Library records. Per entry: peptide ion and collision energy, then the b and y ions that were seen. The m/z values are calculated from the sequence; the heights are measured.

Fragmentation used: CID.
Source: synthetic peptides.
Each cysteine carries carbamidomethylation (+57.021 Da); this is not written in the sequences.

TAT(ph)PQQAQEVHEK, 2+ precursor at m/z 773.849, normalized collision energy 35
276.155	3	y2
354.106	11	b3
413.214	11	y3
512.283	8	y4
548.773	3	y9^2
579.217	4	b5
597.299	100	y10^2
636.274	1	b11^2
641.325	9	y5
687.806	12	y11^2
700.796	5	b12^2
707.276	4	b6
840.421	16	y7
968.480	14	y8
1035.414	1	b9
1134.483	2	b10
1193.591	26	y10
1271.542	4	b11
1400.584	2	b12

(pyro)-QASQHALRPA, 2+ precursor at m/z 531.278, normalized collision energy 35
183.076	2	b2
187.108	27	y2
270.108	10	b3
332.698	48	y6^2
343.209	61	y3
396.727	3	y7^2
398.167	3	b4
438.228	100	b8^2
440.243	12	y8^2
456.293	80	y4
475.762	2	y9^2
486.754	8	b9^2
527.330	16	y5
535.226	13	b5
606.263	54	b6
664.389	59	y6
719.347	47	b7
792.448	2	y7
875.448	65	b8
879.480	1	y8

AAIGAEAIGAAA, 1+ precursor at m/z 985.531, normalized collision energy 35
513.267	3	b6
584.304	14	b7
697.388	23	b8
754.409	13	b9
825.446	64	b10
843.457	3	y10
896.484	100	b11

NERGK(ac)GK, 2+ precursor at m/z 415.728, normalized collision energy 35
147.113	38	y1
204.134	33	y2
216.134	25	y4^2
229.111	14	b4^2
244.093	10	b2
294.185	63	y5^2
314.164	5	b5^2
342.675	5	b6^2
358.706	53	y6^2
374.240	6	y3
400.194	26	b3
431.261	28	y4
457.215	10	b4
587.362	42	y5
627.321	94	b5
684.342	100	b6
716.405	8	y6

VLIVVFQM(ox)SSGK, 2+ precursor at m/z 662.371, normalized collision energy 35
204.134	6	y2
213.160	16	b2
291.166	12	y3
326.244	28	b3
327.150	2	y6^2
378.198	19	y4
425.312	42	b4
450.218	2	y8^2
499.752	3	y9^2
524.381	41	b5
525.234	30	y5
556.294	40	y10^2
612.836	3	y11^2
653.292	74	y6
671.449	7	b6
799.508	11	b7
800.361	100	y7
899.429	89	y8
946.543	21	b8
998.498	58	y9
1033.575	17	b9
1111.582	23	y10
1120.607	14	b10
1177.629	7	b11

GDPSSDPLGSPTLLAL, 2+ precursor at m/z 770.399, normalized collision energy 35
316.223	23	y3
429.307	8	y4
444.173	8	b5
627.408	54	y6
913.390	38	b10
1010.443	23	b11
1111.490	15	b12
1224.574	77	b13
1337.658	100	b14
1408.695	23	b15